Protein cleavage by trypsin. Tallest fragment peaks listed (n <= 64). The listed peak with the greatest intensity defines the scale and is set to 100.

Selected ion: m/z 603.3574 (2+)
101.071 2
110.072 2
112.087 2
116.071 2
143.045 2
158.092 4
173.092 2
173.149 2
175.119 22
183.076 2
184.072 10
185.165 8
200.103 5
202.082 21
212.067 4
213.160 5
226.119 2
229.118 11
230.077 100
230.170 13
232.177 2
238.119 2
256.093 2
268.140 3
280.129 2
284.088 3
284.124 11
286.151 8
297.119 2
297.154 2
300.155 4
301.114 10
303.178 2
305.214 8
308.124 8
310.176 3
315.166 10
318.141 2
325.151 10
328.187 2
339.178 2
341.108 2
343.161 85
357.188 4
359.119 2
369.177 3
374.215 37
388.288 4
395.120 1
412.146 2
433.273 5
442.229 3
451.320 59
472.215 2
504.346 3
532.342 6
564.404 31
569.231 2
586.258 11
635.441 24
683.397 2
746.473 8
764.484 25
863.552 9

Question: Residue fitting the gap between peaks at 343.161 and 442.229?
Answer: The match is valine (V): gap 99.068, residue mass 99.068.

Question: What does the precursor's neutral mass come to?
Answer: In daltons, 1204.700, from (m/z − 1.00728) × 2.

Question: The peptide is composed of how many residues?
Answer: Peptide length = 8 residues.

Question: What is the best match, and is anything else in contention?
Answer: NDLVEALK[TMTpro]
Match probability: 99%

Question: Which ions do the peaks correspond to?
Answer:
185.165  int. LV-CO
202.082  a2
212.067  b2-H2O
213.160  int. LV
229.118  int. DL
230.077  b2
300.155  int. VEA
305.214  cleaved tag
315.166  a3
325.151  b3-H2O
328.187  int. DLV
343.161  b3
442.229  b4
451.320  y1
564.404  y2
635.441  y3
746.473  y4-H2O
764.484  y4
863.552  y5

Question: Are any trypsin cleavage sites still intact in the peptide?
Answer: None.